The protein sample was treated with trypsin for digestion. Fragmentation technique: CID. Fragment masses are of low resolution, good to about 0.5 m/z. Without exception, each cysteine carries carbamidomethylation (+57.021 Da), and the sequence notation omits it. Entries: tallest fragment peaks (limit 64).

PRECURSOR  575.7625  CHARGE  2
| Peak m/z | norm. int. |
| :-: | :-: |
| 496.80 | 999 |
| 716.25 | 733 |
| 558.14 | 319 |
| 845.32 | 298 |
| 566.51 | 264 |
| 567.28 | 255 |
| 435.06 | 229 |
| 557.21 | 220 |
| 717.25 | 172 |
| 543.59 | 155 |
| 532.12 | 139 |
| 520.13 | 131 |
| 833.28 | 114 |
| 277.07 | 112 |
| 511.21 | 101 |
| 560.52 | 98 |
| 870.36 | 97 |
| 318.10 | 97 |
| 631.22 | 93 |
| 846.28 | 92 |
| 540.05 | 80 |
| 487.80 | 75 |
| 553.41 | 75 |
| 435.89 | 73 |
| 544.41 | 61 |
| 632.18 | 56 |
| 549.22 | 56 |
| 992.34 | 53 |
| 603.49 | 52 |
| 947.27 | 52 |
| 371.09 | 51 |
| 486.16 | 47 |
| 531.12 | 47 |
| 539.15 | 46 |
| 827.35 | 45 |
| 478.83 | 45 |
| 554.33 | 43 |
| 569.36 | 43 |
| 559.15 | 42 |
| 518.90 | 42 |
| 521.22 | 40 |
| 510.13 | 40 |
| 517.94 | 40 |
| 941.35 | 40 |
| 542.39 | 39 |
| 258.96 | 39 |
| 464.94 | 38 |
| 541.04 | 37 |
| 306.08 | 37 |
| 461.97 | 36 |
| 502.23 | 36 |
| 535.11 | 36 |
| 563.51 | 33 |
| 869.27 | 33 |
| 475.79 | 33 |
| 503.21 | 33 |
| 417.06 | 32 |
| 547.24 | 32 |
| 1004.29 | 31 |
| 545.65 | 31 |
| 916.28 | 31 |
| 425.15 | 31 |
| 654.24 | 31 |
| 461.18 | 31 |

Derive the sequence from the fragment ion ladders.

Precursor m/z 575.7625, charge 2+, neutral mass 1149.510 Da.

Series: y; read from: C-terminus; start: water plus a proton (19.018):
y? 318.10: +299.08 = possibly L/I + W
y? 520.13: +202.03 = possibly A + M, or D + S, or T + T
y? 716.25: +196.12 = possibly P + V
y? 845.32: +129.07 = E
y? 992.34: +147.02 = tentatively F, or M(+15.99)
Last y ion to MH+: 158.18 = possibly A + S, or G + T

b ladder, read from the N-terminal end, beginning with a proton (1.007):
b? 306.08: +305.07 = residues left unassigned
b? 435.06: +128.98 = E
b? 532.12: +97.06 = P
b? 631.22: +99.10 = V
b? 833.28: +202.06 = possibly A + M, or D + S, or T + T
b? 947.27: +113.99 = N
b? 1004.29: +57.02 = G
Final b -> MH+ less water: 128.22 = K/Q

What the steps support is (158.18 Da)(147.02 Da)EPV(202.06 Da)NG(K/Q); they leave the rest open.

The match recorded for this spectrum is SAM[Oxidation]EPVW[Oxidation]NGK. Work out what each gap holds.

- SA: calculated 158.069, observed 158.18
- M[Oxidation]: calculated 147.035, observed 147.02
- W[Oxidation]: calculated 202.074, observed 202.06
Whole peptide: calculated 1149.512 Da, measured 1149.510.

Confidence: strong
Fragment ions: 496.80 (y8(2+)), 716.25 (y6), 845.32 (y7), 566.51 (parent-H2O(2+)), 435.06 (b4), 717.25 (y6 13C), 532.12 (b5), 520.13 (y4), 833.28 (b7), 318.10 (y3), 631.22 (b6), 846.28 (y7 13C), 435.89 (b4 13C), 992.34 (y8), 947.27 (b8), 827.35 (y7-H2O), 521.22 (y4 13C), 306.08 (b3), 502.23 (y4-H2O), 417.06 (b4-H2O), 1004.29 (b9)